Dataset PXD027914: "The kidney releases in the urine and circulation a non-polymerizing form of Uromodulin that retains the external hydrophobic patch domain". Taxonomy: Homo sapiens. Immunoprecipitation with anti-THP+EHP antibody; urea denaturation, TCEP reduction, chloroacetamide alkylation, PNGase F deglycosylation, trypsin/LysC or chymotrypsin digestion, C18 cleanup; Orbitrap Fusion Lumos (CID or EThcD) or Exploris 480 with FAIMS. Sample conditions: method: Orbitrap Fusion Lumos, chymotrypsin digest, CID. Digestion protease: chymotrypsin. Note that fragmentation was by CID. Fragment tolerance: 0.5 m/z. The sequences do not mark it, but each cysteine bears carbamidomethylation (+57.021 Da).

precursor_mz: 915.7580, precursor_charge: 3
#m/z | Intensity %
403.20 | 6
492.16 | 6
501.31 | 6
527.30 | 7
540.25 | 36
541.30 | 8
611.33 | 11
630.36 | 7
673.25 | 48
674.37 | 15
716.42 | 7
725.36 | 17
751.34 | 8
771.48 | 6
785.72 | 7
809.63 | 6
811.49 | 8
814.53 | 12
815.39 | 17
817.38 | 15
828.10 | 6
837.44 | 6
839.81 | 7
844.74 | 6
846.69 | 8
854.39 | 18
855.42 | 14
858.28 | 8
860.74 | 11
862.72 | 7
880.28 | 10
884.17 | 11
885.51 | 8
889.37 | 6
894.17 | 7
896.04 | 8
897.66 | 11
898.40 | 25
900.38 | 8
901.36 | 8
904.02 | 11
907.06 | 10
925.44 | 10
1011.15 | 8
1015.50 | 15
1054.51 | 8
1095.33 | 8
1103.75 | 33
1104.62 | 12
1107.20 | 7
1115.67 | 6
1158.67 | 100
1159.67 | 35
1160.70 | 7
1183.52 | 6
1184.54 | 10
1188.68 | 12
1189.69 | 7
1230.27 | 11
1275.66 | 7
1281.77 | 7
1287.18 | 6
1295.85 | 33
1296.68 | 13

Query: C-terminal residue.
Histidine, written H.

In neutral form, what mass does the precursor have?
2744.252 Da = 3 × (m/z − 1.00728).

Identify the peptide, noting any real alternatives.
SSLVEVRGTCVSSAEEEAENAPRMH [99%]

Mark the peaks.
673.25 b13-H2O(2+) or b13-NH3(2+), 540.25 y4, 1295.85 b24(2+), 1103.75 b21(2+), 854.39 y7, 725.36 y6, 1188.68 b11, 611.33 y5, 1230.27 b23(2+), 925.44 y8, 541.30 y4 isotope, 846.69 b16(2+), 1011.15 b19(2+), 811.49 b8-NH3, 1054.51 y9, 1275.66 b12, 1189.69 b11 isotope, 1115.67 y20(2+), 1183.52 y10, 771.48 b7

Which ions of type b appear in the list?
b7, b11, b12, b16, b19, b21, b23 and b24.

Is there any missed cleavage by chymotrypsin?
1 missed: after L3.

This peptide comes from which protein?
Ephrin type-A receptor 7 (EPHA7, Q15375), residues 225 to 249.

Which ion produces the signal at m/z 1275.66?
Identity of m/z 1275.66: b12 - the first 12 residues (SSLVEVRGTCVS), charge 1+.